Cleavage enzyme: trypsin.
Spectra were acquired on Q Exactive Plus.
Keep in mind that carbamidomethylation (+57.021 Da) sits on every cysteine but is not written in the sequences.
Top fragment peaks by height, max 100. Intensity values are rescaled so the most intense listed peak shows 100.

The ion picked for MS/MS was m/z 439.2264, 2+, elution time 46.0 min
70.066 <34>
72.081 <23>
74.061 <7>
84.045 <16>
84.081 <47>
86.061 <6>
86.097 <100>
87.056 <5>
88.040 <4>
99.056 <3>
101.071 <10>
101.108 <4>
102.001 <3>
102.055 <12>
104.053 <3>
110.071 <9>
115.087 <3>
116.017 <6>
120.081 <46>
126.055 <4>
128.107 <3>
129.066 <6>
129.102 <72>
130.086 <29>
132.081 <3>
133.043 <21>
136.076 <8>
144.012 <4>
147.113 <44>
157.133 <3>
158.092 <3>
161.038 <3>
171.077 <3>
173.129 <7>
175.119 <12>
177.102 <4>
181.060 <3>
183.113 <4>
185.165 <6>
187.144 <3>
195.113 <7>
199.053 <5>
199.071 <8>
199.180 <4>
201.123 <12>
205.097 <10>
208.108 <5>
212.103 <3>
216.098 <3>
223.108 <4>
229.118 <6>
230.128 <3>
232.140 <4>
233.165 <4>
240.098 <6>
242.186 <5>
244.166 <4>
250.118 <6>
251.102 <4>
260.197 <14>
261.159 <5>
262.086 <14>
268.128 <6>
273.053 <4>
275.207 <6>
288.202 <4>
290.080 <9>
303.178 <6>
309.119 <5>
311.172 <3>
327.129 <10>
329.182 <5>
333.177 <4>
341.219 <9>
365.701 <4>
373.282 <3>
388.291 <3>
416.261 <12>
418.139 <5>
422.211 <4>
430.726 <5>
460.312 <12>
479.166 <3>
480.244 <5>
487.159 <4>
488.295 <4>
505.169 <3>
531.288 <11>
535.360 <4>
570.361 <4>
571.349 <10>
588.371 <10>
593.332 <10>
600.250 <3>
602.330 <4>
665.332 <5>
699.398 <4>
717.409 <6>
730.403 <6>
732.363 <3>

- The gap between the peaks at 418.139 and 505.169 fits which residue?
  The residue matching the gap of 87.030 is serine (S), residue mass 87.032.

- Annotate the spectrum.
  84.045 -> E-H2O immonium; 84.081 -> K-NH3 immonium; 86.097 -> L/I immonium; 101.071 -> Q immonium; 101.108 -> K immonium; 102.055 -> E immonium; 129.102 -> y_1-H2O; 130.086 -> y_1-NH3; 133.043 -> a_1; 147.113 -> y_1; 242.186 -> y_2-H2O; 260.197 -> y_2; 262.086 -> a_2; 290.080 -> b_2; 311.172 -> QSL-H2O internal; 329.182 -> QSL internal; 373.282 -> y_3; 418.139 -> b_3; 460.312 -> y_4; 487.159 -> b_4-H2O; 505.169 -> b_4; 570.361 -> y_5-H2O; 571.349 -> y_5-NH3; 588.371 -> y_5; 600.250 -> b_5-H2O; 699.398 -> y_6-H2O; 717.409 -> y_6

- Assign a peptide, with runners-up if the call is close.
  CEQSLLK, probability 0.99

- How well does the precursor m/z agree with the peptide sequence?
  Taking 439.2260 as the calculated m/z, the error equals +0.8 ppm.

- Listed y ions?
  y1, y2, y3, y4, y5 and y6.